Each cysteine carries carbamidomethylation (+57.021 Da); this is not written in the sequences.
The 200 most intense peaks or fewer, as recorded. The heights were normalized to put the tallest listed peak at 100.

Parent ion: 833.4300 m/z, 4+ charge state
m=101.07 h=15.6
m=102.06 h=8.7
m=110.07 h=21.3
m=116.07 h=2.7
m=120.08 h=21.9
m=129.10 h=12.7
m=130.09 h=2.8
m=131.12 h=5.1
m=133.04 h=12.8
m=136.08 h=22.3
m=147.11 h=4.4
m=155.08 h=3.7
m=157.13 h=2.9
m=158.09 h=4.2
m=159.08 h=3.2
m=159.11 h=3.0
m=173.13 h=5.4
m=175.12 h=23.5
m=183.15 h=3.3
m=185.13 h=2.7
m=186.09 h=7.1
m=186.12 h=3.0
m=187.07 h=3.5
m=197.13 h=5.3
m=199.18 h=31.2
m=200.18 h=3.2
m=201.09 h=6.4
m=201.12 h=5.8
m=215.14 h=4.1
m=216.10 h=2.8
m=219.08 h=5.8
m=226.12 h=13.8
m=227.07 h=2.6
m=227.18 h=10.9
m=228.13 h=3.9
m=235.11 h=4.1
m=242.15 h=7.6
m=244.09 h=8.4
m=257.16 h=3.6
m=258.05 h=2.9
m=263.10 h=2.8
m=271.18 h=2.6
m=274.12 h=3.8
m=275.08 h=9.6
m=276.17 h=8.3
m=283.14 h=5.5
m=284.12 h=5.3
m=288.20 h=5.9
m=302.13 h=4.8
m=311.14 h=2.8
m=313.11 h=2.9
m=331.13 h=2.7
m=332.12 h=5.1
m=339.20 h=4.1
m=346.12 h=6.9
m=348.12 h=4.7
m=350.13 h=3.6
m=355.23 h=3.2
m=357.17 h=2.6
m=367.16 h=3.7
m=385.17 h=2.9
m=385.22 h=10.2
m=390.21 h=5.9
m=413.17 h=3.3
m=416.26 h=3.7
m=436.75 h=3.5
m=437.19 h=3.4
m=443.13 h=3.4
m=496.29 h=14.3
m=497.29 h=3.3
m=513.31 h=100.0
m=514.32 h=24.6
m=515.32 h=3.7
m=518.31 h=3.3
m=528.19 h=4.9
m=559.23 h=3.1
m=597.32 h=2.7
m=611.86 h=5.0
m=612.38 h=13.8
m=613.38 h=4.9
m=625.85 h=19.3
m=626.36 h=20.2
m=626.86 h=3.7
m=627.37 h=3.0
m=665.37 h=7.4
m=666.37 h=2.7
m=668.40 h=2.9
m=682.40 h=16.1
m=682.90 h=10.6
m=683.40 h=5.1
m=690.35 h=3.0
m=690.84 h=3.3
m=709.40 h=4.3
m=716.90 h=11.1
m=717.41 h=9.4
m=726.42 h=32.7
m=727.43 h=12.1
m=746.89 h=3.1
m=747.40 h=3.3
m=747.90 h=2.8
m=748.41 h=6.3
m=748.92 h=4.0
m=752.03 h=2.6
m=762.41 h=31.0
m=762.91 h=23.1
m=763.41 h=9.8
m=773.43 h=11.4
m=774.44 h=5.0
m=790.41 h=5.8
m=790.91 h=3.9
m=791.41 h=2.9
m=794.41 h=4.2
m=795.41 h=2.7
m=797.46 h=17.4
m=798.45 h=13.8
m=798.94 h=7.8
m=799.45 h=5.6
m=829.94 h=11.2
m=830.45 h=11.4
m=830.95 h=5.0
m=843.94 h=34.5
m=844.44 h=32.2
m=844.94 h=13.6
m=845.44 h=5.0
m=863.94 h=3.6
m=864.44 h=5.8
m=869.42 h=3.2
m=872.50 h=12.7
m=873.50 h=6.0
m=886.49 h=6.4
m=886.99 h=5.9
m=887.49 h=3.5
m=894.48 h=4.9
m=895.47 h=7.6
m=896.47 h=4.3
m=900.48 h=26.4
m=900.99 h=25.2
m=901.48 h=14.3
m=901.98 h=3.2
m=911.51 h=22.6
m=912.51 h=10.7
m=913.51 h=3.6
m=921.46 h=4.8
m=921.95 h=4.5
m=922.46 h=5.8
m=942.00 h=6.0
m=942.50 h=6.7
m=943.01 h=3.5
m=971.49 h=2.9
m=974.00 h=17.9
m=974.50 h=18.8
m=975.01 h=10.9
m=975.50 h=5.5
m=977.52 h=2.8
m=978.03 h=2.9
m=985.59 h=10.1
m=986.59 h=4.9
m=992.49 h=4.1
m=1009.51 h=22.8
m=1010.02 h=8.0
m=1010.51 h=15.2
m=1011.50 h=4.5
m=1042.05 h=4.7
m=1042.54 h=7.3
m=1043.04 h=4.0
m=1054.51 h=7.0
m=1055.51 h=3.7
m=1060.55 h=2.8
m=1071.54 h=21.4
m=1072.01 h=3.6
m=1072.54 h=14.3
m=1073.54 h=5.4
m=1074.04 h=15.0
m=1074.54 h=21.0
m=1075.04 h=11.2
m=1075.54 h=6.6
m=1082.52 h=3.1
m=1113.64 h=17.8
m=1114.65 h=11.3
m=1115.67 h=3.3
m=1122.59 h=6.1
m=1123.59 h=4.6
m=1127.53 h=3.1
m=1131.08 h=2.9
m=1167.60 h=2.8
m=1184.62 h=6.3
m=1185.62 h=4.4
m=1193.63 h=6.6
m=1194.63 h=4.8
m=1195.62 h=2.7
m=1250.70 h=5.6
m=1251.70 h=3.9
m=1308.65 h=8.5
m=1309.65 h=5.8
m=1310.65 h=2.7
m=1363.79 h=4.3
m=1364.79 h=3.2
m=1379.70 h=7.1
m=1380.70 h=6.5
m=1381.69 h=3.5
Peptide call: RLDAGLFVLQHICYIM[Oxidation]AEICNANVPQIR
Posterior probability: 99%
Not ruled out: none
Modifications: oxidation on M16
Molecular formula: C146H236N42O41S3
Calculated mass: 3329.6835 Da
Matched intensity: 65%
Organism: Homo sapiens
Precursor neutral mass: 3329.691 Da
Order not shown by the fragments: R1-D3, A4-L6, A17-E18
Peak labels: 175.12 y_1 | 288.20 y_2 | 416.26 y_3 | 513.31 y_4 | 257.16 y_4++ | 612.38 y_5 | 726.42 y_6 | 797.46 y_7 | 911.51 y_8 | 1071.54 y_9 | 1184.62 y_10 | 385.22 b_3 | 626.36 b_6 | 773.43 b_7 | 872.50 b_8 | 436.75 b_8++ | 985.59 b_9 | 1113.64 b_10 | 1250.70 b_11 | 625.85 b_11++ | 1363.79 b_12 | 682.40 b_12++ | 762.41 b_13++ | 843.94 b_14++ | 900.48 b_15++ | 974.00 b_16++ | 1074.04 b_18++ | 158.09 y_1-NH3 | 271.18 y_2-NH3 | 496.29 y_4-NH3 | 709.40 y_6-NH3 | 894.48 y_8-NH3 | 1054.51 y_9-NH3 | 1167.60 y_10-NH3 | 159.08 int DA-CO | 186.09 int NA | 187.07 int DA | 197.13 int VP | 201.09 int AE | 219.08 int M[Oxidation]A | 226.12 int PQ | 242.15 int LQ | 244.09 int DAG | 274.12 int IC | 275.08 int CN | 339.20 int PQI | 346.12 int CNA | 348.12 int M[Oxidation]AE | 357.17 int LDAG | 437.19 int ICY | 101.07 Imm-Q | 102.06 Imm-E | 110.07 Imm-H | 120.08 Imm-F | 133.04 Imm-C(cam) | 136.08 Imm-Y | 497.29 y_4-NH3 isotope | 514.32 y_4 isotope | 515.32 y_4 2nd isotope | 613.38 y_5 isotope | 682.90 b_12++ isotope | 683.40 b_12++ 2nd isotope | 727.43 y_6 isotope | 762.91 b_13++ isotope | 763.41 b_13++ 2nd isotope | 774.44 b_7 isotope | 844.44 b_14++ isotope | 844.94 b_14++ 2nd isotope | 845.44 b_14++ 3rd isotope | 873.50 b_8 isotope | 900.99 b_15++ isotope | 901.48 b_15++ 2nd isotope | 901.98 b_15++ 3rd isotope | 912.51 y_8 isotope | 913.51 y_8 2nd isotope | 974.50 b_16++ isotope | 975.01 b_16++ 2nd isotope | 975.50 b_16++ 3rd isotope | 986.59 b_9 isotope | 1055.51 y_9-NH3 isotope | 1072.54 y_9 isotope | 1073.54 y_9 2nd isotope | 1074.54 b_18++ isotope | 1075.04 b_18++ 2nd isotope | 1075.54 b_18++ 3rd isotope | 1114.65 b_10 isotope | 1185.62 y_10 isotope | 1251.70 b_11 isotope | 1364.79 b_12 isotope

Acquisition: Sample origin: Homo sapiens. Digestion of the proteins employed trypsin. The method of fragmentation was HCD.